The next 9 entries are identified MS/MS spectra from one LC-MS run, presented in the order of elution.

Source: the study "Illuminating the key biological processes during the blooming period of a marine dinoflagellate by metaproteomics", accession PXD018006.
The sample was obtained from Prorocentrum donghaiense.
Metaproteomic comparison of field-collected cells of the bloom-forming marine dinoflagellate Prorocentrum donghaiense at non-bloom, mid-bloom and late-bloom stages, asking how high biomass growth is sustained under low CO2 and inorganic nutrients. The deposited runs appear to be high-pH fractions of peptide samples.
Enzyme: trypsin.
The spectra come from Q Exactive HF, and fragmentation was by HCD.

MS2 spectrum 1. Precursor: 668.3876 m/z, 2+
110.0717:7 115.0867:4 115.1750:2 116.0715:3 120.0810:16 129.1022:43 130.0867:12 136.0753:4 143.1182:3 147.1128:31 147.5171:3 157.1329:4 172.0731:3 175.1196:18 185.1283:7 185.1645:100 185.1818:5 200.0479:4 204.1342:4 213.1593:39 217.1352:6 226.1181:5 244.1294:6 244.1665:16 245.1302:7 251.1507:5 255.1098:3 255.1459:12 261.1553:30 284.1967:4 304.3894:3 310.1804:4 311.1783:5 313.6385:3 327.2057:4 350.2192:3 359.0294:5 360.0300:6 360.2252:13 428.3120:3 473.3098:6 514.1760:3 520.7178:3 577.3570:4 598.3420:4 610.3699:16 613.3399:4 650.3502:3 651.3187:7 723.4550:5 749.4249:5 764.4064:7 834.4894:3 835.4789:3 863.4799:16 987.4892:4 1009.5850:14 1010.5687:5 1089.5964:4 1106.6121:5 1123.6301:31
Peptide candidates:
1. IVNGTQLHLVNK (0.98)
Share of listed intensity explained: 67%
Order not fixed by the main ion series: I1-V2, G4-Q6
Fragment annotation: 110.0717 (Imm-H); 129.1022 (y1-H2O); 130.0867 (y1-NH3); 147.1128 (y1); 172.0731 (internal NG); 185.1645 (a2); 213.1593 (b2); 244.1294 (y2-NH3); 251.1507 (internal LH); 261.1553 (y2); 310.1804 (b3-NH3); 327.2057 (b3); 350.2192 (internal HLV); 360.2252 (y3); 473.3098 (y4); 610.3699 (y5); 613.3399 (b6); 723.4550 (y6); 834.4894 (y7-NH3); 835.4789 (a8); 863.4799 (b8); 1009.5850 (y9); 1106.6121 (y10-NH3); 1123.6301 (y10)

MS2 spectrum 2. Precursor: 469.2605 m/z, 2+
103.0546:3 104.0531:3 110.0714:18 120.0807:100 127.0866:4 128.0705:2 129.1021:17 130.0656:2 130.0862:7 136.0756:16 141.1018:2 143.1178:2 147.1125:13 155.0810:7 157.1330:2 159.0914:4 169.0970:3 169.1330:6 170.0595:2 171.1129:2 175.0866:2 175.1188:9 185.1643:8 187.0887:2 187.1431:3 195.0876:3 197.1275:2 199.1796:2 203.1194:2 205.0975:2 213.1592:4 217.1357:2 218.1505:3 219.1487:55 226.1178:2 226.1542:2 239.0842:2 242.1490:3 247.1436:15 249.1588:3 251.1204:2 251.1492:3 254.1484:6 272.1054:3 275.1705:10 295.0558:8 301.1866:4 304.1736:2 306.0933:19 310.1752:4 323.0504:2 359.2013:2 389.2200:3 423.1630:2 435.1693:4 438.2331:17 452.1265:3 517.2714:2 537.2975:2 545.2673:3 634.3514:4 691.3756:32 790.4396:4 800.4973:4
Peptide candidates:
1. FVGPVYGAK (0.99)
Share of listed intensity explained: 66%
Order not fixed by the main ion series: none
Fragment annotation: 120.0807 (Imm-F); 127.0866 (internal GP-CO); 129.1021 (y1-H2O); 130.0862 (y1-NH3); 136.0756 (Imm-Y); 147.1125 (y1); 155.0810 (internal GP); 169.1330 (internal PV-CO); 197.1275 (internal PV); 218.1505 (y2); 219.1487 (a2); 247.1436 (b2); 254.1484 (internal VGP); 275.1705 (y3); 438.2331 (y4); 537.2975 (y5); 634.3514 (y6); 691.3756 (y7); 790.4396 (y8)

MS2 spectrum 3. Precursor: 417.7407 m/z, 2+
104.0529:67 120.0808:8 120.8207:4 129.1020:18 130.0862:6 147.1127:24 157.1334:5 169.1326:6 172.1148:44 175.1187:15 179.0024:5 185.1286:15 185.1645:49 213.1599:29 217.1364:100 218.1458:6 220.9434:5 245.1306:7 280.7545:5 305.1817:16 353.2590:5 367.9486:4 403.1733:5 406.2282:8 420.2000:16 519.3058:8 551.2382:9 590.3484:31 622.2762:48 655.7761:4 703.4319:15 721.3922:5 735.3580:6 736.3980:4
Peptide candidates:
1. MLALTSAK (0.99)
Share of listed intensity explained: 54%
Order not fixed by the main ion series: none
Fragment annotation: 104.0529 (Imm-M); 129.1020 (y1-H2O); 130.0862 (y1-NH3); 147.1127 (y1); 157.1334 (internal LA-CO); 185.1286 (internal LA); 217.1364 (a2); 218.1458 (y2); 245.1306 (b2); 305.1817 (y3); 406.2282 (y4); 519.3058 (y5); 590.3484 (y6); 703.4319 (y7)

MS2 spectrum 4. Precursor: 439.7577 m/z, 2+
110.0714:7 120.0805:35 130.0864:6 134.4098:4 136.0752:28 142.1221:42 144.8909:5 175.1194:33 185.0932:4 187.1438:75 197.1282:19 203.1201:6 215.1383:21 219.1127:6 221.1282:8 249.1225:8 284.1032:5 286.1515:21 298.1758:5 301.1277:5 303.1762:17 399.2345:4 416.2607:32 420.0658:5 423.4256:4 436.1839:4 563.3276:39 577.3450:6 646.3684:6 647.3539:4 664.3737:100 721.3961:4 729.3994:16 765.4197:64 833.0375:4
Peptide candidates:
1. ITTFIQR (0.98)
Share of listed intensity explained: 75%
Order not fixed by the main ion series: none
Fragment annotation: 120.0805 (Imm-F); 175.1194 (y1); 187.1438 (a2); 197.1282 (b2-H2O); 215.1383 (b2); 221.1282 (internal TF-CO); 249.1225 (internal TF); 286.1515 (y2-NH3); 298.1758 (b3-H2O); 303.1762 (y2); 399.2345 (y3-NH3); 416.2607 (y3); 563.3276 (y4); 646.3684 (y5-H2O); 647.3539 (y5-NH3); 664.3737 (y5); 765.4197 (y6)

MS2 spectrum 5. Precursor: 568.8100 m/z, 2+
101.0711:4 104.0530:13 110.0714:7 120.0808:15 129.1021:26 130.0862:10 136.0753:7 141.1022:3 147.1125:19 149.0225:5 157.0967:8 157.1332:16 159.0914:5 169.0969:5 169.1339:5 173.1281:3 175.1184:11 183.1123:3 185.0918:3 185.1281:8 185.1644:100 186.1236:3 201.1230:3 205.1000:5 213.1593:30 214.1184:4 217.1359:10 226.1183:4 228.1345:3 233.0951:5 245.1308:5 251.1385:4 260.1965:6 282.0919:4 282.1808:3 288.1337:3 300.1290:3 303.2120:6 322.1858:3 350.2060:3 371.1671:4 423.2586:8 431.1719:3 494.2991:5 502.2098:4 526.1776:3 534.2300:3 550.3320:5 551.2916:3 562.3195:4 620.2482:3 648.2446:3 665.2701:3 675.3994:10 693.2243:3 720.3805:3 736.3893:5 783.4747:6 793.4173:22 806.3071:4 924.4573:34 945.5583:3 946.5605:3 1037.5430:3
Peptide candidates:
1. VLMGNQAYIK (0.99)
Share of listed intensity explained: 60%
Order not fixed by the main ion series: N5-Q6
Fragment annotation: 101.0711 (Imm-Q); 104.0530 (Imm-M); 129.1021 (y1-H2O); 130.0862 (y1-NH3); 136.0753 (Imm-Y); 147.1125 (y1); 185.1644 (a2); 213.1593 (b2); 217.1359 (internal LM-CO); 245.1308 (internal LM); 260.1965 (y2); 300.1290 (internal GNQ); 371.1671 (internal GNQA); 423.2586 (y3); 431.1719 (internal MGNQ); 494.2991 (y4); 736.3893 (y6); 793.4173 (y7); 924.4573 (y8); 1037.5430 (y9)

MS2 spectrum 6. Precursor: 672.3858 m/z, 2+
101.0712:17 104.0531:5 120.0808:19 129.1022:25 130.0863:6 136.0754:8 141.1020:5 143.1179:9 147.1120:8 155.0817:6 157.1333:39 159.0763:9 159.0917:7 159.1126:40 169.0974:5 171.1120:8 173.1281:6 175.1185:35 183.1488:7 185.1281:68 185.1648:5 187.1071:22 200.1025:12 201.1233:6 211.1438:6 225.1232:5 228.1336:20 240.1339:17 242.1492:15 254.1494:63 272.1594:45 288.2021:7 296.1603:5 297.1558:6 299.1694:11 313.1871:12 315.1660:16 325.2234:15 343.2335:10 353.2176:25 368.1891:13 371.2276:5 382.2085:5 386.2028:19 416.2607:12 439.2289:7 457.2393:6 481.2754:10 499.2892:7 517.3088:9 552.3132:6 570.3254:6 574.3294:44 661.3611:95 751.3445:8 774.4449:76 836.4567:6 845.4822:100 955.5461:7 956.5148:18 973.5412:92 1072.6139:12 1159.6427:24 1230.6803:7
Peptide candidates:
1. IASVQALSGTGALR (0.99)
Share of listed intensity explained: 83%
Order not fixed by the main ion series: G11-A12
Fragment annotation: 101.0712 (Imm-Q); 157.1333 (a2); 159.0763 (internal AS); 159.1126 (internal SV-CO); 169.0974 (internal SV-H2O); 173.1281 (internal LS-CO); 175.1185 (y1); 185.1281 (b2); 187.1071 (internal SV); 200.1025 (internal QA); 201.1233 (internal LS); 228.1336 (internal VQ); 242.1492 (internal GAL); 254.1494 (b3-H2O); 272.1594 (b3); 288.2021 (y2); 297.1558 (internal SVQ-H2O); 299.1694 (internal VQA); 313.1871 (internal QAL); 315.1660 (internal SVQ); 343.2335 (a4); 353.2176 (b4-H2O); 371.2276 (b4); 386.2028 (internal ASVQ); 416.2607 (y4); 481.2754 (b5-H2O); 499.2892 (b5); 517.3088 (y5); 552.3132 (b6-H2O); 570.3254 (b6); 574.3294 (y6); 661.3611 (y7); 774.4449 (y8); 845.4822 (y9); 956.5148 (y10-NH3); 973.5412 (y10); 1072.6139 (y11); 1159.6427 (y12); 1230.6803 (y13)

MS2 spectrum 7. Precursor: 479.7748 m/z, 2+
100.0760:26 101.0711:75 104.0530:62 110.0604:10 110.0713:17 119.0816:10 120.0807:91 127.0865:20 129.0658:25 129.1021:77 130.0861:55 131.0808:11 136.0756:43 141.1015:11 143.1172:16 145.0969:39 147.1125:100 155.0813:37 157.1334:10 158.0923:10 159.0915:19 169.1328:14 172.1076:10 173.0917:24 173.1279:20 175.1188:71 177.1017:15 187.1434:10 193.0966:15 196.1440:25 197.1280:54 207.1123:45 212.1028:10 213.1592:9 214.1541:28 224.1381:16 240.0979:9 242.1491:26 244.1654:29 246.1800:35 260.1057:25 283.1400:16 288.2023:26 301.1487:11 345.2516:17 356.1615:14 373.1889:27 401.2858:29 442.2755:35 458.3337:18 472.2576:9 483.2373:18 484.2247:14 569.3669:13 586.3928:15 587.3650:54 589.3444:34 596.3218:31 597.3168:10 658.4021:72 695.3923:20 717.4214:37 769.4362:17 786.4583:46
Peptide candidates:
1. ATQAWLLR (0.95)
Share of listed intensity explained: 30%
Order not fixed by the main ion series: A1-T2
Fragment annotation: 101.0711 (Imm-Q); 145.0969 (a2); 155.0813 (b2-H2O); 158.0923 (y1-NH3); 159.0915 (Imm-W); 173.0917 (b2); 175.1188 (y1); 283.1400 (b3-H2O); 288.2023 (y2); 301.1487 (b3); 401.2858 (y3); 587.3650 (y4); 658.4021 (y5); 769.4362 (y6-NH3); 786.4583 (y6)

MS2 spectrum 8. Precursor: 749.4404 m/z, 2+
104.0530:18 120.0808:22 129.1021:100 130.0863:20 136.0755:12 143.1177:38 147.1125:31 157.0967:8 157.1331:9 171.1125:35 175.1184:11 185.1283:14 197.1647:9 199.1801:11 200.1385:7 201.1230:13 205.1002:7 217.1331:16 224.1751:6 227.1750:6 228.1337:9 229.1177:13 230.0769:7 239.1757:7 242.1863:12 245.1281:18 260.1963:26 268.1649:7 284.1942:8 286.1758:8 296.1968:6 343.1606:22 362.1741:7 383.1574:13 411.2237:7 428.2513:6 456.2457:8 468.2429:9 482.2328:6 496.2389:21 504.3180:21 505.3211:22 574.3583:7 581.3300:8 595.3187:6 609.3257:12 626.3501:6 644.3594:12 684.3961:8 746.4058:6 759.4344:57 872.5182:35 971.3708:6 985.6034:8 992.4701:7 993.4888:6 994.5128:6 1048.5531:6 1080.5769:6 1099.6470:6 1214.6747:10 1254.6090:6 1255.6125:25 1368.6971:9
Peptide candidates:
1. GILDNLIGQNTVLK (0.90)
Share of listed intensity explained: 52%
Order not fixed by the main ion series: G1-I2, G8-Q9, N10-V12
Fragment annotation: 129.1021 (y1-H2O); 130.0863 (y1-NH3); 143.1177 (a2); 147.1125 (y1); 171.1125 (b2); 242.1863 (y2-H2O); 260.1963 (y2); 284.1942 (b3); 343.1606 (internal LDN); 428.2513 (y8-NH3^2); 456.2457 (internal ILDN); 496.2389 (b5-NH3); 574.3583 (y5); 609.3257 (b6-NH3); 626.3501 (b6); 684.3961 (y6-H2O); 759.4344 (y7); 872.5182 (y8); 985.6034 (y9); 1099.6470 (y10); 1214.6747 (y11)

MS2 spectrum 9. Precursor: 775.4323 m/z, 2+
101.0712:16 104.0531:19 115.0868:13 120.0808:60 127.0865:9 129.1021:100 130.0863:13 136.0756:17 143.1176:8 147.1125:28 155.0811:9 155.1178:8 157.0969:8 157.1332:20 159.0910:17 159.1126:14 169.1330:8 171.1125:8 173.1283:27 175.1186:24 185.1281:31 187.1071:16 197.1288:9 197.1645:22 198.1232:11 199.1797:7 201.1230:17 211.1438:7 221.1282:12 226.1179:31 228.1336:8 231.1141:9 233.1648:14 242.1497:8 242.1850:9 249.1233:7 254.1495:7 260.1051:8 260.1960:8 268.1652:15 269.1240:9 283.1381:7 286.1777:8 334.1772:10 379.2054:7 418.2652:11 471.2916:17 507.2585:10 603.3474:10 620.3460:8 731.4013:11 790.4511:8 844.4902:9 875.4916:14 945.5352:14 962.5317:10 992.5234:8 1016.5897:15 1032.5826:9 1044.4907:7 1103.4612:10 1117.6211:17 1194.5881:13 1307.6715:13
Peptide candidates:
1. LATFTATLQSVLER (0.99)
Share of listed intensity explained: 25%
Order not fixed by the main ion series: L1-A2, T5-A6, S10-E13
Fragment annotation: 101.0712 (Imm-Q); 120.0808 (Imm-F); 157.1332 (a2); 175.1186 (y1); 185.1281 (b2); 268.1652 (b3-H2O); 286.1777 (b3); 603.3474 (y5); 731.4013 (y6); 844.4902 (y7); 945.5352 (y8); 1117.6211 (y10)